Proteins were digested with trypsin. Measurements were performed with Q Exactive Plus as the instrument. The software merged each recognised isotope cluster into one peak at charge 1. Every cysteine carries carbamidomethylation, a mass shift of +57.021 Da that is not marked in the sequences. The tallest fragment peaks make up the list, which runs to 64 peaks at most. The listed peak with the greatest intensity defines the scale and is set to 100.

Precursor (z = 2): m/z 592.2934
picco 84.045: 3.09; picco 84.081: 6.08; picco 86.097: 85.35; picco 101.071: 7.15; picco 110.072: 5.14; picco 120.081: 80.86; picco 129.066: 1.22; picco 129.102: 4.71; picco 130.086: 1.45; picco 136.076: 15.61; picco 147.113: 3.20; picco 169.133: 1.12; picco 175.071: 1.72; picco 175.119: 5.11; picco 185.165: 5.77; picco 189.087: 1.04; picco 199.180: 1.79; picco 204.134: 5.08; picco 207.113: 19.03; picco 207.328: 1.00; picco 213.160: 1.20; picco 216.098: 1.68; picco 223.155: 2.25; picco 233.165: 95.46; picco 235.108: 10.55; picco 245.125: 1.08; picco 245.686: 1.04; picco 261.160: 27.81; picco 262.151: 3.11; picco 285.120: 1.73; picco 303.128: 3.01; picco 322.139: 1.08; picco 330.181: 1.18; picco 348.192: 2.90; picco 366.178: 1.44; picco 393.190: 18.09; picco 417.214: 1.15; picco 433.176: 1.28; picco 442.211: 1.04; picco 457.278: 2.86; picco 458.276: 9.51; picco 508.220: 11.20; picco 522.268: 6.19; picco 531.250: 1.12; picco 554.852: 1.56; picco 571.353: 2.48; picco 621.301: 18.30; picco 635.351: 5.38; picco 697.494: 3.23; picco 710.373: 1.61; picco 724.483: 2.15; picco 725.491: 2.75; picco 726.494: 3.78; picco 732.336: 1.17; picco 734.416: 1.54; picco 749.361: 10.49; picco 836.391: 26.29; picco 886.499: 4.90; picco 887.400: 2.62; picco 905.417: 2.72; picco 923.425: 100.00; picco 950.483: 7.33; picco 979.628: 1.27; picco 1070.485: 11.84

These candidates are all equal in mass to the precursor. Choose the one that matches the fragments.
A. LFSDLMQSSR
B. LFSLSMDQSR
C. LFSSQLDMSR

C fits best.

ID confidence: 0.99
What each peak is:
175.119 → y(1)
262.151 → y(2)
393.190 → y(3)
508.220 → y(4)
621.301 → y(5)
749.361 → y(6)
836.391 → y(7)
923.425 → y(8)
1070.485 → y(9)
261.160 → b(2)
348.192 → b(3)
245.125 → y(2)-NH3
732.336 → y(6)-NH3
366.178 → y(6)-H2O++
330.181 → b(3)-H2O
417.214 → b(4)-H2O
905.417 → b(8)-NH3
233.165 → a(2)
175.071 → internal-SS
207.113 → internal-FS-CO
216.098 → internal-SQ
235.108 → internal-FS
285.120 → internal-SSQ-H2O
303.128 → internal-SSQ
322.139 → internal-FSS
84.045 → imm Q-NH3
86.097 → imm L/I
101.071 → imm Q
120.081 → imm F